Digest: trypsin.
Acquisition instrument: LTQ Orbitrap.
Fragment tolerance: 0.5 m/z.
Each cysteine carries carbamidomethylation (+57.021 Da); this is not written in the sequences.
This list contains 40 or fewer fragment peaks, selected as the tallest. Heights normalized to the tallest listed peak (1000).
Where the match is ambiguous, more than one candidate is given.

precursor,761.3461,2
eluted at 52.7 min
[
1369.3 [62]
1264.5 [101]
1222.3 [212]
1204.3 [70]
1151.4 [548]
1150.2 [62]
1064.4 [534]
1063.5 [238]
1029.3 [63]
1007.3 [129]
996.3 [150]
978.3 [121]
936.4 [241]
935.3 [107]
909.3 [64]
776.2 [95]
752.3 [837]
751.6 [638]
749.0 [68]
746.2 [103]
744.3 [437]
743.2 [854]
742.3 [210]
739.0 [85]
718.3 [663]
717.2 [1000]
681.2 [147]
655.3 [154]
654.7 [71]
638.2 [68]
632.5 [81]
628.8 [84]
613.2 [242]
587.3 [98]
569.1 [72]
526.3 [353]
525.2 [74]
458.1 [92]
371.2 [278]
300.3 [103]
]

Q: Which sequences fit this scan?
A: CPLSGACYSPEFK[+6.0201], very strong

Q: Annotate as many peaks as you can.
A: 300.3 y2 | 371.2 b3 | 458.1 b4 | 526.3 y4 | 569.1 b6-NH3 | 613.2 y5 | 681.2 y12^2 | 746.2 b7 | 752.3 prec-H2O^2 | 776.2 y6 | 909.3 b8 | 936.4 y7 | 978.3 b9-H2O | 996.3 b9 | 1007.3 y8 | 1064.4 y9 | 1151.4 y10 | 1204.3 b11-H2O | 1222.3 b11 | 1264.5 y11 | 1369.3 b12

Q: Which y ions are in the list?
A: y2, y4, y5, y6, y7, y8, y9, y10, y11 and y12.